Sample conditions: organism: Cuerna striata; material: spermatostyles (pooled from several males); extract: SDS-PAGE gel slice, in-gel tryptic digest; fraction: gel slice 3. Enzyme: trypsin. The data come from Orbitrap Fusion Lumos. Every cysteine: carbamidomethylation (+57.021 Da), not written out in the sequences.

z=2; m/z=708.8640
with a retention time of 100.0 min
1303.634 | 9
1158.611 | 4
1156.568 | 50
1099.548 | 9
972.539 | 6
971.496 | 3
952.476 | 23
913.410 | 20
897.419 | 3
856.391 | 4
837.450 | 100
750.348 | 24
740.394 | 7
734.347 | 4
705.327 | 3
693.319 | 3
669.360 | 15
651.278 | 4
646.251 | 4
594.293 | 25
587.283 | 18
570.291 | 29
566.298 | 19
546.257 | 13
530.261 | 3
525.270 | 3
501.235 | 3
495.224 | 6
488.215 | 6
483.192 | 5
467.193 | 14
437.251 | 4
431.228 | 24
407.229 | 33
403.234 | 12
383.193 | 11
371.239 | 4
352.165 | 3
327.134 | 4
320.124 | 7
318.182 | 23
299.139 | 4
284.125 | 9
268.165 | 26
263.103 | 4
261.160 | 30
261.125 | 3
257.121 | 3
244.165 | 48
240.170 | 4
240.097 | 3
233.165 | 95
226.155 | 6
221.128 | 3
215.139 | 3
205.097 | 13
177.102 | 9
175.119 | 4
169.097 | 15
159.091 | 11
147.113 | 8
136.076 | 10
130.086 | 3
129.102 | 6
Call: LFGFDPAVYYPK
Est. probability: 0.99
Molecular formula: C72H97N13O17
Share of listed intensity explained: 76%
Cleavages seen: 11 of 11
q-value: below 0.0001
Neutral mass: 1415.713 Da
Order not shown by the fragments: none
Peak assignments:
ion	m/z
y1-18	129.10
y1-17	130.09
Y immonium	136.08
y1	147.11
int(PA)	169.10
int(FG-28)	177.10
int(FG)	205.10
y2-18	226.16
a2	233.17
y2	244.17
int(YP)	261.13
b2	261.16
int(FD)	263.10
int(PAV)	268.17
int(DPA)	284.13
int(YY-28)	299.14
b3	318.18
int(GFD)	320.12
int(YY)	327.13
int(FGF)	352.17
int(DPAV)	383.19
y3	407.23
int(PAVY)	431.23
int(FGFD)	467.19
y4	570.29
int(PAVYY)	594.29
y5	669.36
y6	740.39
y7	837.45
y8	952.48
y9	1099.55
y10	1156.57
y11	1303.63